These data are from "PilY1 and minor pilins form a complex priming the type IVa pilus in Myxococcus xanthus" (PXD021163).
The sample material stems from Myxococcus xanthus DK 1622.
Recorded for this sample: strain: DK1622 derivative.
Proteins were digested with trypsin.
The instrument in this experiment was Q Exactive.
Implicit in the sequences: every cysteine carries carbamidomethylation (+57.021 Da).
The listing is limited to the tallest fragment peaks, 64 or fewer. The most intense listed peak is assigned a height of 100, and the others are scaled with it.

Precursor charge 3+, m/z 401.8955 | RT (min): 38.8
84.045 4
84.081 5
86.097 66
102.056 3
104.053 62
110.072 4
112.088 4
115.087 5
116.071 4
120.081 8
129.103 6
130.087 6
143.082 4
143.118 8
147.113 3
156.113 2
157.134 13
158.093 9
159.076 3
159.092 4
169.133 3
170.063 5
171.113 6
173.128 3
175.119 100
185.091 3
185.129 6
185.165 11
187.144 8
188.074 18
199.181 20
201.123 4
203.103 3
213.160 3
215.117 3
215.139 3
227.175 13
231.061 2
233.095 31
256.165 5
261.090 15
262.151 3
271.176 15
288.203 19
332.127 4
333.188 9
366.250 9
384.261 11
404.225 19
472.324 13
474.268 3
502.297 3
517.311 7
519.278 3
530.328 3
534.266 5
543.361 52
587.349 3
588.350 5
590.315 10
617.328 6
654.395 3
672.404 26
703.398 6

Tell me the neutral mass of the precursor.
(m/z − 1.00728) × 3 = 1202.665 Da.

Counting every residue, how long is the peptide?
It contains 13 residues.

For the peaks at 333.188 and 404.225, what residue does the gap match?
They sit 71.037 apart, and that matches alanine (A) (residue mass 71.037).

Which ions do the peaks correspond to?
175.119 -> y1 | 262.151 -> y2 | 333.188 -> y3 | 404.225 -> y4 | 517.311 -> y5 | 588.350 -> y6 | 203.103 -> b2 | 158.093 -> y1-NH3 | 185.091 -> b2-H2O | 256.165 -> int(ALA) | 86.097 -> Imm-L/I | 112.088 -> Imm-R-NH3

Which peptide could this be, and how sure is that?
TTVAAATALAASR
Probability: 0.99

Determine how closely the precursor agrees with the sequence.
The error is +2.3 ppm, given a calculated m/z of 401.8946.

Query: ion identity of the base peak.
The annotation at m/z 175.119 is y1, which stands for the last residue (R), charge 1+.

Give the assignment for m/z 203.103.
m/z 203.103 represents b2, namely the first 2 residues (TT), charge 1+.

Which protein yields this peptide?
arsenite-transporting ATPase (MXAN_4294, Q1D4F4), residues 16 to 28.